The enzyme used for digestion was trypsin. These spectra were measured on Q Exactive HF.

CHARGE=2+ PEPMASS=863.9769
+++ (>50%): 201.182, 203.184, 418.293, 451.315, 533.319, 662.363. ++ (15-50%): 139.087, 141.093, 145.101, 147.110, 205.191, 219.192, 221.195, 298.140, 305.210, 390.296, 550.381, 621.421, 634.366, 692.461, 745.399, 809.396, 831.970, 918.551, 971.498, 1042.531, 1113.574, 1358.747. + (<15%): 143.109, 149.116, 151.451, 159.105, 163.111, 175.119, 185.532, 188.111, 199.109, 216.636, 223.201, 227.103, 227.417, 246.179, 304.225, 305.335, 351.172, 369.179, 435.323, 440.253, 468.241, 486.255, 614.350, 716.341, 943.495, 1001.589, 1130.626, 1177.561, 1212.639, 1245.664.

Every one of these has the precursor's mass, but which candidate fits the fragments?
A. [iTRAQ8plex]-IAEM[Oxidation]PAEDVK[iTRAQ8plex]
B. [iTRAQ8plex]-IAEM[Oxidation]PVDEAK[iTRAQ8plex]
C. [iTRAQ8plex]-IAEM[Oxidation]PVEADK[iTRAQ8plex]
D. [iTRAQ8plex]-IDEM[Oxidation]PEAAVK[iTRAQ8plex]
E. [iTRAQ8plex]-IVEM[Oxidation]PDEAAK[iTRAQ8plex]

The answer is D. Totals of matched b and y ions: 4 for A, 2 for B, 2 for C, 10 for D and 2 for E.

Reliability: almost certain
Explained peaks:
533.319	b2+
451.315	y1+
662.363	b3+
418.293	b1+
745.399	b4-CH4SO+
831.970	precursor-CH4SO++
305.210	intact tag
918.551	y6+
809.396	b4+
550.381	y2+
1042.531	b7-CH4SO+
971.498	b6-CH4SO+
634.366	a3+
298.140	internal-PEA
390.296	a1+
692.461	y4+
621.421	y3+
1212.639	b9-CH4SO+
1177.561	b8+
1001.589	y7-CH4SO+
1130.626	y8-CH4SO+
468.241	internal-PEAAV